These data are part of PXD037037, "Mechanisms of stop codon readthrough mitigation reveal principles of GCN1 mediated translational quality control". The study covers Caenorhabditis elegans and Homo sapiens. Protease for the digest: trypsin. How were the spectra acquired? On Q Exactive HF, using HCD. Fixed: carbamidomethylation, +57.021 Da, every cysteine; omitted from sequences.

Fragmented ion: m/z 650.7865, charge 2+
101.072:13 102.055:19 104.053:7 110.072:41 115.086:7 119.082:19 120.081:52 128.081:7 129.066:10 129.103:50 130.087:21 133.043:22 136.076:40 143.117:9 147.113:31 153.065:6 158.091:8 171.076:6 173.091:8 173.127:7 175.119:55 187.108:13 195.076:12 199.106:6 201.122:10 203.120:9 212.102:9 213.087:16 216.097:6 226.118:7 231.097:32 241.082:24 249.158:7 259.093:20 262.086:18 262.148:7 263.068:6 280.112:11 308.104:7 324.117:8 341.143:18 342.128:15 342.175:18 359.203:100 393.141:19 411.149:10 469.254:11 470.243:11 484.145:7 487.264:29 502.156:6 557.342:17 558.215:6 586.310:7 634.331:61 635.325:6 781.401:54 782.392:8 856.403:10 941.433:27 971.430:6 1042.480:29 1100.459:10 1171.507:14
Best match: EETCFFQPSR - confident
Modified residues: only the fixed ones
Precursor mass error: +2.4 ppm
Bond coverage: 8 of 9
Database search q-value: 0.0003
Protein: Endonuclease/exonuclease/phosphatase family protein (C01B10.3, Q17543)
Position in protein: 323-332
What each peak is:
101.072 13 immonium Q
102.055 19 a1
104.053 7 ?
110.072 41 ?
115.086 7 ?
119.082 19 ?
120.081 52 immonium F
128.081 7 ?
129.066 10 ?
129.103 50 ?
130.087 21 ?
133.043 22 immonium C(cam)
136.076 40 ?
143.117 9 ?
147.113 31 ?
153.065 6 ?
158.091 8 y1-NH3
171.076 6 ?
173.091 8 ?
173.127 7 ?
175.119 55 y1
187.108 13 ?
195.076 12 ?
199.106 6 ?
201.122 10 ?
203.120 9 ?
212.102 9 ?
213.087 16 ?
216.097 6 ?
226.118 7 internal QP
231.097 32 a2
241.082 24 b2-H2O
249.158 7 ?
259.093 20 b2
262.086 18 internal TC
262.148 7 y2
263.068 6 ?
280.112 11 ?
308.104 7 ?
324.117 8 ?
341.143 18 ?
342.128 15 b3-H2O
342.175 18 y3-NH3
359.203 100 y3
393.141 19 ?
411.149 10 ?
469.254 11 y4-H2O
470.243 11 ?
484.145 7 ?
487.264 29 y4
502.156 6 b4-H2O
557.342 17 ?
558.215 6 ?
586.310 7 ?
634.331 61 y5
635.325 6 ?
781.401 54 y6
782.392 8 ?
856.403 10 ?
941.433 27 y7
971.430 6 ?
1042.480 29 y8
1100.459 10 ?
1171.507 14 ?